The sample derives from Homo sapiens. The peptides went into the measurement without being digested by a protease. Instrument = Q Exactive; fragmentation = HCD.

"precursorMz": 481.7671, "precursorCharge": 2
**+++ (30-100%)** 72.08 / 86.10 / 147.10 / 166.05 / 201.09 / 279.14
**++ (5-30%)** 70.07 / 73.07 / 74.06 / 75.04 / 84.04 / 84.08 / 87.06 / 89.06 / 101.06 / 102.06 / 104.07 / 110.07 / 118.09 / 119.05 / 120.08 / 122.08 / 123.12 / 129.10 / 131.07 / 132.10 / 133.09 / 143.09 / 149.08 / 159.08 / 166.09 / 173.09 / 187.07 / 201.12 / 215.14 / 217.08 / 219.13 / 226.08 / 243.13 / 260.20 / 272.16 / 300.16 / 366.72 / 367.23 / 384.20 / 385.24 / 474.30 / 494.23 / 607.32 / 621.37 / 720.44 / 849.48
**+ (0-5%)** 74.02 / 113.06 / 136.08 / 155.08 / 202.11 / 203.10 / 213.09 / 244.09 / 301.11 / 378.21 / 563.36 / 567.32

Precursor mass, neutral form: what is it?
M = (m/z − 1.00728) × 2 = 961.520 Da.

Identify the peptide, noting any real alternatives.
AEVLTAVLM[Oxidation]
Conf.: confident, 99%

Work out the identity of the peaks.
{"imm V": 72.08, "imm T": 74.06, "imm E-H2O": 84.04, "imm L/I": 86.10, "imm E": 102.06, "y(1)": 166.05, "a(2)": 173.09, "b(2)": 201.09, "y(2)-CH4SO": 215.14, "a(3)": 272.16, "y(2)": 279.14, "b(3)": 300.16, "y(3)": 378.21, "y(4)-CH4SO": 385.24}

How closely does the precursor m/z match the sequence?
Compared with the calculated m/z (481.7650), the error amounts to +4.4 ppm.

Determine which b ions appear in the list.
b2 and b3.